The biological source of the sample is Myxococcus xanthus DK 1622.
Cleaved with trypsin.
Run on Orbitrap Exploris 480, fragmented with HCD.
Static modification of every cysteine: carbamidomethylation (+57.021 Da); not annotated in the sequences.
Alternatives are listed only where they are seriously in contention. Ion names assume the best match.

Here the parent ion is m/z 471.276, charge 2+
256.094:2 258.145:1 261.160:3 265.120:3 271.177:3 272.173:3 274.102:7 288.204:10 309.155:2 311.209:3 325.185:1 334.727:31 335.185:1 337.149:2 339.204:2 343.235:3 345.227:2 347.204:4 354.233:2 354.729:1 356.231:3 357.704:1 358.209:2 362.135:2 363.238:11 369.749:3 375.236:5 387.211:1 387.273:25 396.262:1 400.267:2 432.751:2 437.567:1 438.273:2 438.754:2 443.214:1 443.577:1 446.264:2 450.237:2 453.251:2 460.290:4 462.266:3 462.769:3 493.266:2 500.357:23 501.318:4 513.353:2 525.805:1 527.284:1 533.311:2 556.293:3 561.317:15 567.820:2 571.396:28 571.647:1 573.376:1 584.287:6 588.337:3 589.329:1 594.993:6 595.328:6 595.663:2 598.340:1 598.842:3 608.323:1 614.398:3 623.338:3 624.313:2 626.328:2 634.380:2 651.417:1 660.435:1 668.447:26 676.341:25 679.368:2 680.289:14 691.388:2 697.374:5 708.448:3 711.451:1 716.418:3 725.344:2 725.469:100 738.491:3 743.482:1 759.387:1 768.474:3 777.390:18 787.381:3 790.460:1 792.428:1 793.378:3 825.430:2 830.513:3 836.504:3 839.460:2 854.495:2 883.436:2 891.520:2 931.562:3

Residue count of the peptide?
Peptide length = 9 residues.

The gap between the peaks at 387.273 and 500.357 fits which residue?
Here the gap is 113.084, a match for leucine or isoleucine (L/I) with its residue mass of 113.084.

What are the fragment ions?
- 725.469: y7
- 334.727: y6 2+
- 571.396: y5
- 668.447: y6
- 387.273: y3
- 500.357: y4
- 363.238: y7 2+
- 288.204: y2
- 274.102: b3
- 836.504: y8-H2O
- 462.769: parent-H2O 2+ 13C
- 708.448: y7-NH3
- 462.266: parent-H2O 2+
- 271.177: y2-NH3
- 256.094: b3-H2O
- 339.204: internal GPAL
- 651.417: y6-NH3
- 354.729: y7-NH3 2+

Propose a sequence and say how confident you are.
1. SEGPALVIR [near certain]
Probably co-isolated: YTDWSLR (2+, m/z 470.73): b2 265.120, y3 375.236, y4 561.317, y5 676.341, y6 777.390